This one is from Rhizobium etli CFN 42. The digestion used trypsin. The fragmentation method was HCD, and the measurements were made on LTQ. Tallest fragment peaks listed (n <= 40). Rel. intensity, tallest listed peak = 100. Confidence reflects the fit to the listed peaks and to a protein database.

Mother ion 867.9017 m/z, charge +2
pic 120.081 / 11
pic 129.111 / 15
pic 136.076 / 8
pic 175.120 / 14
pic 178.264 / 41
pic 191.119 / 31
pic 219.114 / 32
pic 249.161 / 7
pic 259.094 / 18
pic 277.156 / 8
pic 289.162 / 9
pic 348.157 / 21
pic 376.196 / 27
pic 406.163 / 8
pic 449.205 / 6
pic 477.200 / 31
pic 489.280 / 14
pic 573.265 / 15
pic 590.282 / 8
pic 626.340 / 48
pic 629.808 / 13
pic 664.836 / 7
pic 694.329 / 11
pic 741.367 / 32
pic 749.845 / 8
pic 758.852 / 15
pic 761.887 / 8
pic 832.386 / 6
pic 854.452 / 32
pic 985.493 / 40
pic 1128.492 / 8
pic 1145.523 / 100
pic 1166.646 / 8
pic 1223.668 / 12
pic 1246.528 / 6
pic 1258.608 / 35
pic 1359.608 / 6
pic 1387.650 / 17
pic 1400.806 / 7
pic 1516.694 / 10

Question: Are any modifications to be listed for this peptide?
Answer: Yes. To be listed: carbamidomethylation on C6.

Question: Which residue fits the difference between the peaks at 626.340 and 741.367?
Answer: Gap: 115.027 | Match: aspartate (D) | Residue mass: 115.027

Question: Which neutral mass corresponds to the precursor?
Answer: The m/z less the proton mass (1.00728), all multiplied by 2, is 1733.789 Da.

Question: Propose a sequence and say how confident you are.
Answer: {"AFEEIC[+57.0215]MLDHLSGGR": 0.99}

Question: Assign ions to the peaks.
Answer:
  175.12 y1
  289.16 y3
  376.20 y4
  489.28 y5
  626.34 y6
  741.37 y7
  854.45 y8
  985.49 y9
  1145.52 y10
  573.27 y10++
  1258.61 y11
  629.81 y11++
  1387.65 y12
  694.33 y12++
  1516.69 y13
  758.85 y13++
  832.39 y14++
  219.11 b2
  348.16 b3
  477.20 b4
  590.28 b5
  1246.53 b10
  1359.61 b11
  1128.49 y10-NH3
  749.85 y13-H2O++
  191.12 a2
  449.21 a4
  259.09 internal EE
  406.16 internal FEE
  120.08 imm(F)